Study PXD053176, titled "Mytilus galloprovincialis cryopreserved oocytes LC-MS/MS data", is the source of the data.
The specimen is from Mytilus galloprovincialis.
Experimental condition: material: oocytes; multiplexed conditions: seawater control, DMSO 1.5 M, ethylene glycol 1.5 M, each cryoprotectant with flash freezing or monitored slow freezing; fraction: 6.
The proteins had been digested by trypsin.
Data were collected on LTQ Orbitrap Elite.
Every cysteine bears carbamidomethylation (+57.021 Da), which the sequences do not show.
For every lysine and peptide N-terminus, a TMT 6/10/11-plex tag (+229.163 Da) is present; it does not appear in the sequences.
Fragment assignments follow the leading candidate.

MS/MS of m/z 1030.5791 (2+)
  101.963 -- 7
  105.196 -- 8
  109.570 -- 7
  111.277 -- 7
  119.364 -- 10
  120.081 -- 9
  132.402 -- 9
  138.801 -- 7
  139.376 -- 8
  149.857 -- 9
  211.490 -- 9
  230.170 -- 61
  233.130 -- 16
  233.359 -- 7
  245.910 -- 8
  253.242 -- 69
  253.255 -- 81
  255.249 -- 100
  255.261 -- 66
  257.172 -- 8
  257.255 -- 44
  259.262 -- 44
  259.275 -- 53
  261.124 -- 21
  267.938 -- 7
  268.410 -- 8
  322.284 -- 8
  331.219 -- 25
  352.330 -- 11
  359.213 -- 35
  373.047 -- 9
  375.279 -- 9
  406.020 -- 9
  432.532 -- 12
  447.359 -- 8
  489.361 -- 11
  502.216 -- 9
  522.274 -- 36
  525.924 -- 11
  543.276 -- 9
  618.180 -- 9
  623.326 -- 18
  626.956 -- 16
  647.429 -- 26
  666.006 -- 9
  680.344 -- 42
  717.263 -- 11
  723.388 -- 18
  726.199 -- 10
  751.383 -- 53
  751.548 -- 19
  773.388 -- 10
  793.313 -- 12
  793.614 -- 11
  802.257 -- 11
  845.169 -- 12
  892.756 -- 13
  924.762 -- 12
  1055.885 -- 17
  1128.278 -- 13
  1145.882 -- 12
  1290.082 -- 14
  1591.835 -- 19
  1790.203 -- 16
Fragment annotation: 120.081: Imm-F, 230.170: tag ion, 331.219: a1, 359.213: b1, 489.361: y2, 522.274: b2, 623.326: b3, 647.429: y4, 680.344: b4, 723.388: a5, 751.383: b5
Top candidate: EYTGAPYFAAISALK (very high)
Calculated monoisotopic mass: 2059.1396 Da | Explained intensity: 26% | Backbone bonds with an ion: 7 of 14 | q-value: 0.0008 | From protein: ATP-dependent (S)-NAD(P)H-hydrate dehydratase (MGAL_10B024099, A0A8B6GZX8) | Position in protein: 70-84 | Species: Mytilus galloprovincialis | Observed mass: 2059.144 Da | Residues the ladder does not order: P6-I11, S12-A13, L14-K15